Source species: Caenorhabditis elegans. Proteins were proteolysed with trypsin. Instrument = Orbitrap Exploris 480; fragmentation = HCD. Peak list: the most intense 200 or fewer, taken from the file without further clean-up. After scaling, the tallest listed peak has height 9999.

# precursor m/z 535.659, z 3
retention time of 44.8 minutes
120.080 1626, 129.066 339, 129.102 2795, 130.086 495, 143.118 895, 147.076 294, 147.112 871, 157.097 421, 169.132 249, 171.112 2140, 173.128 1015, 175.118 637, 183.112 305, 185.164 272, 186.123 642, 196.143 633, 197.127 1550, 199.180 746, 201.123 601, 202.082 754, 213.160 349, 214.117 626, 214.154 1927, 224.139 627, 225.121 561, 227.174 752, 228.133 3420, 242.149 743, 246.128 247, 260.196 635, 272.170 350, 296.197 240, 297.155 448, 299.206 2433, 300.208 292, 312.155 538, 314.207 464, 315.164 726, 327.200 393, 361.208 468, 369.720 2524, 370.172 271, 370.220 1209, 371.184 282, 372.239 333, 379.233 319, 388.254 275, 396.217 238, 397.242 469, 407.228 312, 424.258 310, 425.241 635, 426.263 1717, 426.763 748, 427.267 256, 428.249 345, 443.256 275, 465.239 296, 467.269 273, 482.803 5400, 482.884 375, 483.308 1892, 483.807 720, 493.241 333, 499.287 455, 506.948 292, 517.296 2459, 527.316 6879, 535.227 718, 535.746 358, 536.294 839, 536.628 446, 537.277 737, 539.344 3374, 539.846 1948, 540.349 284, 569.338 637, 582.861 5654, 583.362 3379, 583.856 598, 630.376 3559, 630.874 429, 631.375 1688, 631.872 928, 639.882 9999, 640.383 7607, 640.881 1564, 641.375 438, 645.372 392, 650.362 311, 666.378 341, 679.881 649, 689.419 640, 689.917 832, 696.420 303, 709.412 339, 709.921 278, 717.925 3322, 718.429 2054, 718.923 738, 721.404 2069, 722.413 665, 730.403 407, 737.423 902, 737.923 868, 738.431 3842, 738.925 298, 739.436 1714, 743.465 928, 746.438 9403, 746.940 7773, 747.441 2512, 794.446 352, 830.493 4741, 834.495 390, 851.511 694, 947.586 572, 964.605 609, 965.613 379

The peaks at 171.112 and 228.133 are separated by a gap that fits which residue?
The gap comes to 57.021. The residue that fits is glycine (G), residue mass 57.021.

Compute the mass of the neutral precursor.
1603.955 Da, i.e. (m/z − 1.00728) × 3.

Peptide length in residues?
Its length is 15 residues.

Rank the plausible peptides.
LGGVNSILLPNVRPR
Chance of being right: 99%
Also possible: -

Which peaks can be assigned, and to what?
129.102 -> internal-GV-28, 143.118 -> a2, 157.097 -> internal-GV, 171.112 -> b2, 173.128 -> internal-SI-28, 175.118 -> y1, 183.112 -> internal-SI-18, 186.123 -> internal-VN-28, 199.180 -> internal-IL-28, 201.123 -> internal-SI, 202.082 -> internal-NS, 214.117 -> internal-VN, 227.174 -> internal-IL, 228.133 -> b3, 272.170 -> y2, 296.197 -> internal-SIL-18, 297.155 -> internal-NSI-18, 299.206 -> a4, 300.208 -> a4 iso1, 314.207 -> internal-SIL, 315.164 -> internal-NSI, 327.200 -> b4, 361.208 -> y6-17^2+, 369.720 -> y6^2+, 370.220 -> internal-NVR, 426.263 -> y7^2+, 426.763 -> y7^2+ iso1, 427.267 -> y7^2+ iso2, 428.249 -> internal-NSIL, 467.269 -> internal-PNVR, 482.803 -> y8^2+, 483.308 -> y8^2+ iso1, 483.807 -> y8^2+ iso2, 539.344 -> y9^2+, 539.846 -> y9^2+ iso1, 540.349 -> y9^2+ iso2, 582.861 -> y10^2+, 583.362 -> y10^2+ iso1, 639.882 -> y11^2+, 640.383 -> y11^2+ iso1, 640.881 -> y11^2+ iso2, 689.419 -> y12^2+, 689.917 -> y12^2+ iso1, 709.412 -> y13-17^2+, 709.921 -> y13-17^2+ iso1, 717.925 -> y13^2+, 718.429 -> y13^2+ iso1, 721.404 -> y6-17, 722.413 -> y6-17 iso1, 737.423 -> b8-17, 738.431 -> y6, 739.436 -> y6 iso1, 746.438 -> y14^2+, 746.940 -> y14^2+ iso1, 747.441 -> y14^2+ iso2, 834.495 -> y7-17, 851.511 -> y7, 964.605 -> y8, 965.613 -> y8 iso1

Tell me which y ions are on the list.
y1, y2, y6, y7, y8, y9, y10, y11, y12, y13 and y14.

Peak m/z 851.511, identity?
Identity of m/z 851.511: y7 - the last 7 residues (LPNVRPR), charge 1+.